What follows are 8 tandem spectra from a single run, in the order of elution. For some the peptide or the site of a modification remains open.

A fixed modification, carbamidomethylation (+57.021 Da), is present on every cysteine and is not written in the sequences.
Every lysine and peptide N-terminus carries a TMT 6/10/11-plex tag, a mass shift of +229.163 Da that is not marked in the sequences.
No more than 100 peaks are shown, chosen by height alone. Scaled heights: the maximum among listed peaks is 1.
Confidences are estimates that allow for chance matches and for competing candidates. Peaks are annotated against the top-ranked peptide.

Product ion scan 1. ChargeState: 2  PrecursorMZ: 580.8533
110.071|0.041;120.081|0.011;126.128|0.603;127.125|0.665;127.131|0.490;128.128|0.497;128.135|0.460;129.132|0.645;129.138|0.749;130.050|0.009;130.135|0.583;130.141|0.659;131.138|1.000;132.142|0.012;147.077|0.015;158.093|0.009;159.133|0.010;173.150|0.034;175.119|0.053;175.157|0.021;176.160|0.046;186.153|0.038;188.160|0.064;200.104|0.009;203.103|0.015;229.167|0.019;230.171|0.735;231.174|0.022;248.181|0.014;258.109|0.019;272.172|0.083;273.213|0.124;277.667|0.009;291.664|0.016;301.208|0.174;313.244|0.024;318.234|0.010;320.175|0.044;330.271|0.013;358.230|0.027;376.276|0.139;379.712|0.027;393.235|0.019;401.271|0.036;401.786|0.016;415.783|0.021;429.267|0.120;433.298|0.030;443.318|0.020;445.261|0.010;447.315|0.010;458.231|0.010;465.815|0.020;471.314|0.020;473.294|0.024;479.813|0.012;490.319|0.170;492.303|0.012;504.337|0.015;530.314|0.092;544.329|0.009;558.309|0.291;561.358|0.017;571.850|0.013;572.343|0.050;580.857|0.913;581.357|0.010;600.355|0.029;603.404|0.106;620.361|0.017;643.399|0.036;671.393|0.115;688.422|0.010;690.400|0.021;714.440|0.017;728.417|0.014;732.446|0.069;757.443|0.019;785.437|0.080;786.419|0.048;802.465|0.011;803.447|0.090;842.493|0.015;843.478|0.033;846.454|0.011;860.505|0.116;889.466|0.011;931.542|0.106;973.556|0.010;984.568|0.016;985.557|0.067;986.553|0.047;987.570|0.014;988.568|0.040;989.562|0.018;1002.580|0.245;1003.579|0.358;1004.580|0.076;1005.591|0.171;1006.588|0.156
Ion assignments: {"126.128": "reporter ion", "127.125": "reporter ion", "127.131": "reporter ion", "128.128": "reporter ion", "128.135": "reporter ion", "129.132": "reporter ion", "129.138": "reporter ion", "130.135": "reporter ion", "130.141": "reporter ion", "131.138": "reporter ion", "132.142": "reporter ion iso1", "230.171": "cleaved tag", "231.174": "cleaved tag iso1", "273.213": "a1+", "301.208": "b1+", "358.230": "b2+", "376.276": "y1+", "433.298": "y2+", "443.318": "a3+", "471.314": "b3+", "544.329": "y3-NH3+", "561.358": "y3+", "571.850": "parent-H2O++", "572.343": "parent-NH3++", "580.857": "parent++", "581.357": "parent++ iso1", "600.355": "b4+", "690.400": "y4+", "728.417": "b5+", "757.443": "a6+", "785.437": "b6+", "842.493": "y6-H2O+", "843.478": "y6-NH3+", "860.505": "y6+"}
Peptide candidates:
1) AGIEQGK	80%

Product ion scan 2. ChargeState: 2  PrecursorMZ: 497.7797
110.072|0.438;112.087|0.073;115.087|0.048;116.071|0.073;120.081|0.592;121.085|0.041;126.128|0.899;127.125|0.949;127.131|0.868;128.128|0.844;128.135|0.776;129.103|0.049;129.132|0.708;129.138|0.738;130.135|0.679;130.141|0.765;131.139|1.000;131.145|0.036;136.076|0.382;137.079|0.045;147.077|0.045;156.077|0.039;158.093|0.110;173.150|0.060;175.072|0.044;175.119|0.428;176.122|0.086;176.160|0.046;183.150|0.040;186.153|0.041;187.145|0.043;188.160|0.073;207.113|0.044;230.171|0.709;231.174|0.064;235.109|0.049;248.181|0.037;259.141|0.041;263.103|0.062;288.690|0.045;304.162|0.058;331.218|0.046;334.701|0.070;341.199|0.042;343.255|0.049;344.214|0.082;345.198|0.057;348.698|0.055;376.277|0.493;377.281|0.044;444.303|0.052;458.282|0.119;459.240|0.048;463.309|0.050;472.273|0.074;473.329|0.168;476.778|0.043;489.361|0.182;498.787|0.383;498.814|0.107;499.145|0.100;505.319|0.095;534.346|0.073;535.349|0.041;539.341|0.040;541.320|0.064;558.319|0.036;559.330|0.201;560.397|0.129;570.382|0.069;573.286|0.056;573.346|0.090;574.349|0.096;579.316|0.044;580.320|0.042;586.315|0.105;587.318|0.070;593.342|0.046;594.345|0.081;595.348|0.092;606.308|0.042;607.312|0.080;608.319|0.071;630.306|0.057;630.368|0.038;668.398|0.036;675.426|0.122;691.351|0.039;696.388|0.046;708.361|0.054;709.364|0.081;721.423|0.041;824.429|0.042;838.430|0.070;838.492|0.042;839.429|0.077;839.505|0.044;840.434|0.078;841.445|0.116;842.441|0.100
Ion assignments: none made
Peptide candidates: not identified

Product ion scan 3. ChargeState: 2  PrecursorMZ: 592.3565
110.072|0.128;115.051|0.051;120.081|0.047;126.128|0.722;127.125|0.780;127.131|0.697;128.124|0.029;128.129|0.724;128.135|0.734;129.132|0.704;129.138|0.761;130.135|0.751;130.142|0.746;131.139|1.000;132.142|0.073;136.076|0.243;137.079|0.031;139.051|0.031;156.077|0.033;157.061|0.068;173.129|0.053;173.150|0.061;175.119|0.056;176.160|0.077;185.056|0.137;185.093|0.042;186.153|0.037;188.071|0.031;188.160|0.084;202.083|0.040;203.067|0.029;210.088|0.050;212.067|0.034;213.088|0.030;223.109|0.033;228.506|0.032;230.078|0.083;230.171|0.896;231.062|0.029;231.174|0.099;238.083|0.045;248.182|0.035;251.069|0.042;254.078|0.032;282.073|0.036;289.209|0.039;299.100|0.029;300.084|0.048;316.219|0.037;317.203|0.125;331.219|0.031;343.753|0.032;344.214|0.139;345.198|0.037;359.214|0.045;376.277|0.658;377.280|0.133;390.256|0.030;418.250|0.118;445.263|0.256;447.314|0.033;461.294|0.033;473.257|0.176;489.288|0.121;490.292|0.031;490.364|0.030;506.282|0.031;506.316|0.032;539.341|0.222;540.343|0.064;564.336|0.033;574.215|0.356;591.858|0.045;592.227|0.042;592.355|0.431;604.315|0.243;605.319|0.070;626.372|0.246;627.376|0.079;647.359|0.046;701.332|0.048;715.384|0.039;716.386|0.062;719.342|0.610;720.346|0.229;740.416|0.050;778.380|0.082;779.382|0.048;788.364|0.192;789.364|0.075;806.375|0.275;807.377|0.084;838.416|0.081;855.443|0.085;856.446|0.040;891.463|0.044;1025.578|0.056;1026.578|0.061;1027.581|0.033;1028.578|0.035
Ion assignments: none made
Peptide candidates: no confident match

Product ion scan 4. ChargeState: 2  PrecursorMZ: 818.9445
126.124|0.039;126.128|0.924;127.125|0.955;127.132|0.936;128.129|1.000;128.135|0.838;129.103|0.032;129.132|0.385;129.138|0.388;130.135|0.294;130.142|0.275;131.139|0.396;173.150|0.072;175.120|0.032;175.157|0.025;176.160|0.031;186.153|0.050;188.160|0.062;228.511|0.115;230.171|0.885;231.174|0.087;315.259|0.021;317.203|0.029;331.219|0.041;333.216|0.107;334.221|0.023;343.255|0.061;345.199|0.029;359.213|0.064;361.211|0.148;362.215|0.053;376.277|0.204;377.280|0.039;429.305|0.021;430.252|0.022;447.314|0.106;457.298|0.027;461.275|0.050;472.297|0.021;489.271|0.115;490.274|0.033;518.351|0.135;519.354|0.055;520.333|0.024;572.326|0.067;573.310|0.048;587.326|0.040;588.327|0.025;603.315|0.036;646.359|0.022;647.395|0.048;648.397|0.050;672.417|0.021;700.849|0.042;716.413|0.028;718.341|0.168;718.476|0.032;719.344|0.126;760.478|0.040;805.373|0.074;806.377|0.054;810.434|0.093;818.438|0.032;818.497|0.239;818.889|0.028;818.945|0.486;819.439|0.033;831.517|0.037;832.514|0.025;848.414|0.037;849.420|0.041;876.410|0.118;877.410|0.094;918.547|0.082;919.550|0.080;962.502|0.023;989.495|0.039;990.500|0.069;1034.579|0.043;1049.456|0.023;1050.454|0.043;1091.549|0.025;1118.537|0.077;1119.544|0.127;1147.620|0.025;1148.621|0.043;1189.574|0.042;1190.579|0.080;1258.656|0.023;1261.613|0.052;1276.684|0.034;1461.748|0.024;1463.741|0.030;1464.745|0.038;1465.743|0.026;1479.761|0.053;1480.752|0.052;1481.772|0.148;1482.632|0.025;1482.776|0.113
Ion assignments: none made
Peptide candidates: none found

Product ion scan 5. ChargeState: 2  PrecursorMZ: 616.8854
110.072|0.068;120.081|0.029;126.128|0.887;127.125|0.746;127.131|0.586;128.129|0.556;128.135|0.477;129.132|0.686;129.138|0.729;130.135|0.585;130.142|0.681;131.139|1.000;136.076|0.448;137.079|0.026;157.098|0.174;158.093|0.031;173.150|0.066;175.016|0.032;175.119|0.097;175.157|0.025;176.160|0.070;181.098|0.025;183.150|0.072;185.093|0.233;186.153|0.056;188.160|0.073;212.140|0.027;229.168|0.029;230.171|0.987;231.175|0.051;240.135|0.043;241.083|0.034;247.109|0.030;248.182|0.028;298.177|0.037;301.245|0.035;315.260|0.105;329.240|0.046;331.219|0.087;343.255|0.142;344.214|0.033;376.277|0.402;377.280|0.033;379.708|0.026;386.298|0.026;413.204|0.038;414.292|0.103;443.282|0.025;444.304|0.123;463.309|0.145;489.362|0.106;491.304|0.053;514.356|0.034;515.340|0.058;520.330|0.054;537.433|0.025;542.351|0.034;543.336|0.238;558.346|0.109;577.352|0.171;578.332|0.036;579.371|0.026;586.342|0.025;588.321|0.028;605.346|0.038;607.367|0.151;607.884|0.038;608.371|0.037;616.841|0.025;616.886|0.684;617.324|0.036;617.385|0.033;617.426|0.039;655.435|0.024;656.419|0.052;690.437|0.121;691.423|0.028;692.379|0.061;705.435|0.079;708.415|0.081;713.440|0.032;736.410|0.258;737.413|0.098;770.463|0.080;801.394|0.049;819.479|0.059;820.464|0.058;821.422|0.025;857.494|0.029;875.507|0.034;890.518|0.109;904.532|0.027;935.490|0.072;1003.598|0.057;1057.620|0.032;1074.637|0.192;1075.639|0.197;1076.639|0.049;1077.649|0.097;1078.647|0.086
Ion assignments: {"126.128": "reporter ion", "127.125": "reporter ion", "127.131": "reporter ion", "128.129": "reporter ion", "128.135": "reporter ion", "129.132": "reporter ion", "129.138": "reporter ion", "130.135": "reporter ion", "130.142": "reporter ion", "131.139": "reporter ion", "230.171": "cleaved tag", "231.175": "cleaved tag iso1", "315.260": "a1+", "343.255": "b1+", "376.277": "y1+", "377.280": "y1+ iso1", "386.298": "a2+", "414.292": "b2+", "463.309": "y2+", "515.340": "a3+", "520.330": "y3+", "543.336": "b3+", "577.352": "y4+", "607.884": "parent-H2O++", "616.886": "parent++", "617.385": "parent++ iso1", "656.419": "b4+", "690.437": "y5+", "713.440": "b5+", "770.463": "b6+", "819.479": "y6+", "857.494": "b7+", "890.518": "y7+"}
Peptide candidates:
1) LAEIGGSK	95%
Explained intensity: 70%; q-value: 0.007
Looks chimeric with: TIYEYQESNDK (3+, m/z 616.65): b2+ 444.304, y2+ 491.304, y3+ 605.346, b3+ 607.367, y4+ 692.379, b4+ 736.410, y5+ 821.422

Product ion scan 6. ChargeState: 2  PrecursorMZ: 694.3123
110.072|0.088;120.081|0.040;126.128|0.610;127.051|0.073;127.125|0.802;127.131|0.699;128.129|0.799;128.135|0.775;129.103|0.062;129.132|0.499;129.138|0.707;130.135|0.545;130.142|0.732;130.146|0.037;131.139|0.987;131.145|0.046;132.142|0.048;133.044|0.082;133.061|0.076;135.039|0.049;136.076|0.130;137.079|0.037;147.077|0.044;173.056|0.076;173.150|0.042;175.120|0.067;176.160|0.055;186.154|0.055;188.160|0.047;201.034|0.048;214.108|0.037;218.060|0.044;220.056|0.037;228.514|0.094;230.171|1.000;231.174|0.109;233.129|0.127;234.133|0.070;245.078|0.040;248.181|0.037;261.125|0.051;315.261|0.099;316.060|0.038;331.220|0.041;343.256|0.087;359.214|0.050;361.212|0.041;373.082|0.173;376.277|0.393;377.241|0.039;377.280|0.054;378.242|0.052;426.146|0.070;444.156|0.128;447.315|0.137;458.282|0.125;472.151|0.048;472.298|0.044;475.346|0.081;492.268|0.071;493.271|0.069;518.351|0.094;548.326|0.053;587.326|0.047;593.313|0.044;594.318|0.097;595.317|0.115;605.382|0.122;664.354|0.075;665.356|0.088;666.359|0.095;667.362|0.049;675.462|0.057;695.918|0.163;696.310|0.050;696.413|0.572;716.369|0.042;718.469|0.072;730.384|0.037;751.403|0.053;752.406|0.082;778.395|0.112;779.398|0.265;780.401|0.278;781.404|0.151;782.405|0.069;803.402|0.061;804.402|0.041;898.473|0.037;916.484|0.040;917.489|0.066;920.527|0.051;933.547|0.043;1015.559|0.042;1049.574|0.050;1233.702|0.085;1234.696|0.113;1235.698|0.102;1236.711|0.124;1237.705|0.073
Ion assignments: none made
Peptide candidates: unassigned

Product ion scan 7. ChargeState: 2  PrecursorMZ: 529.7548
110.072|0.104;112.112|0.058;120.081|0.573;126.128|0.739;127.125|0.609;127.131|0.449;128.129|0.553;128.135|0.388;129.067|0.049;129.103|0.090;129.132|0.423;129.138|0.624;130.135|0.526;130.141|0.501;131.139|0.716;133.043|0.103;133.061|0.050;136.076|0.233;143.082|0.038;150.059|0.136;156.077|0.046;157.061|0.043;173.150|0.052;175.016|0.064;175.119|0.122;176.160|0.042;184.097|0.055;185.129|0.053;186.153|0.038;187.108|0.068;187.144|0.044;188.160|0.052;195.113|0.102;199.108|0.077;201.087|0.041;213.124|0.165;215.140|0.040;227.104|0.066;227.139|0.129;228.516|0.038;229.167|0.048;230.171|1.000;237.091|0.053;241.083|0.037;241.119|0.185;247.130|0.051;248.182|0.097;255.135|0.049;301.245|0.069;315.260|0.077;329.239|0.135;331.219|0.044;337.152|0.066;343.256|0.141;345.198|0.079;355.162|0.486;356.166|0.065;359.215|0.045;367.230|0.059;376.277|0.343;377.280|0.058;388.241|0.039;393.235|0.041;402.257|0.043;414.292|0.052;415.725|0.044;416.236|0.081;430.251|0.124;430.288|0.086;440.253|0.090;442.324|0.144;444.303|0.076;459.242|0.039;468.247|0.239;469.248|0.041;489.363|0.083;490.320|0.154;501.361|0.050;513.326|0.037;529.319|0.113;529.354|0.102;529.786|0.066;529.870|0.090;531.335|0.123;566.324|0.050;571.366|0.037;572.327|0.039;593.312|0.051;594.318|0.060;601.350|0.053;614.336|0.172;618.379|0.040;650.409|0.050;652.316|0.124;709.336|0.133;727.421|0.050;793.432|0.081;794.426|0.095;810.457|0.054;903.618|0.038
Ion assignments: none made
Peptide candidates: no peptide assigned

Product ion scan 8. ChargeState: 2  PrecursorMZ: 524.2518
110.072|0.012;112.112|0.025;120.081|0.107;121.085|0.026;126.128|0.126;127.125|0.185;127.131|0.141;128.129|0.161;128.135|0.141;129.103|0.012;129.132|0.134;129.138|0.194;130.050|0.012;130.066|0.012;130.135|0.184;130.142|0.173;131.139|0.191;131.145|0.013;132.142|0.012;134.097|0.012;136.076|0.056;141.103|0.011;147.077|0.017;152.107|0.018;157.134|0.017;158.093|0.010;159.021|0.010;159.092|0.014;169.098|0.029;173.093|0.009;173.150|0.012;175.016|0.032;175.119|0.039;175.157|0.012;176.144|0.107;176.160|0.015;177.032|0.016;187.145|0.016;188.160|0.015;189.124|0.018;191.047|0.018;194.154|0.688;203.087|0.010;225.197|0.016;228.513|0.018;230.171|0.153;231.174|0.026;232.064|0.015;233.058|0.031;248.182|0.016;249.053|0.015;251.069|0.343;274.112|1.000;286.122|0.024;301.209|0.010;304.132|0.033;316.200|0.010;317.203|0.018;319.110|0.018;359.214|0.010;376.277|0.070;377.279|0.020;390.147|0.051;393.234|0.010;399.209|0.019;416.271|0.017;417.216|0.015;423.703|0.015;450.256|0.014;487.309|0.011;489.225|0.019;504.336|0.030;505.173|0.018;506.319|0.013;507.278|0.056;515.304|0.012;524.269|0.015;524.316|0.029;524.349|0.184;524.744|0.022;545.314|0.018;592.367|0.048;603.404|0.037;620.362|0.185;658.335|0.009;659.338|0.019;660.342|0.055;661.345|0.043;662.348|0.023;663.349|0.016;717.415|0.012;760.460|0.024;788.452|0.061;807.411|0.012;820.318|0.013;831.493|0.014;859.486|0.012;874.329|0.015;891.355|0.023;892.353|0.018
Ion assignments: none made
Peptide candidates: none found

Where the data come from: The analysed material came from Saccharomyces cerevisiae. The study asks which nuclear proteins change in abundance in the earliest stages of replicative aging in budding yeast. Nuclei from young daughter cells (about 0-2 generations) and moderately aged mother cells (about 6-7 generations) from mini-chemostat aging devices were compared by TMT proteomics, with 5 biological replicates per group multiplexed together. The sample: strain: BY4743 (diploid); material: isolated nuclei. enzyme=trypsin. Note that the instrument was Q Exactive.